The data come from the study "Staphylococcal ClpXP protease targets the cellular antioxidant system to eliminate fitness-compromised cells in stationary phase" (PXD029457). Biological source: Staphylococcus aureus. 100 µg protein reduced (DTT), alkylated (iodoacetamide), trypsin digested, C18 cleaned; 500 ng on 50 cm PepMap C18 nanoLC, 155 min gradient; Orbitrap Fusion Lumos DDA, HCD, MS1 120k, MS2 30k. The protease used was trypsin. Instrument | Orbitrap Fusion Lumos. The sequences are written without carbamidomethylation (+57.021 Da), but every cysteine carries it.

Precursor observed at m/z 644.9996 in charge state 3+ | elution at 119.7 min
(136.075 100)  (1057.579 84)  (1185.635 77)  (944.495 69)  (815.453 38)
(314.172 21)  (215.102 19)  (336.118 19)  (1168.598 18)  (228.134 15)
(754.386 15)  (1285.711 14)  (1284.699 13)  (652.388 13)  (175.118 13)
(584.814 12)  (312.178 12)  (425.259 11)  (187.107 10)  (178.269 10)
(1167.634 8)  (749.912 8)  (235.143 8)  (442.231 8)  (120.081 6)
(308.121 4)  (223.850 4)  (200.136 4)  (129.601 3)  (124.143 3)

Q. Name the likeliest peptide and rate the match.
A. DGYVDVVQLEYNLLHR 0.99

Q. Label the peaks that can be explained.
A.
175.118,y1 +R
312.178,y2 +H
425.259,y3 +L
652.388,y5 +NL
815.453,y6 +Y
944.495,y7 +E
1057.579,y8 +L
1185.635,y9 +Q
1284.699,y10 +V
749.912,y12 2+ +DV
336.118,b3 +DGY
1167.634,y9-H2O
1168.598,y9-NH3
584.814,y9-NH3 2+
308.121,a3
187.107,int. VD-CO
215.102,int. VD
228.134,int. VQ
314.172,int. VDV
442.231,int. DVVQ
136.075,immonium Y
1285.711,y10 M+1

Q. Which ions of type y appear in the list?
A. y1, y2, y3, y5, y6, y7, y8, y9, y10 and y12.

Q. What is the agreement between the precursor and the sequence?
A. Expected m/z 644.9987; deviation +1.5 ppm.

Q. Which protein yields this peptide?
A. Aldo-keto reductase (iolS, A0A0U1MF10), residues 170 to 185 (other genes whose proteins hold it: 4).

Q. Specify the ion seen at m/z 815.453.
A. The ion at m/z 815.453 is y6, corresponding to the last 6 residues (YNLLHR), charge 1+.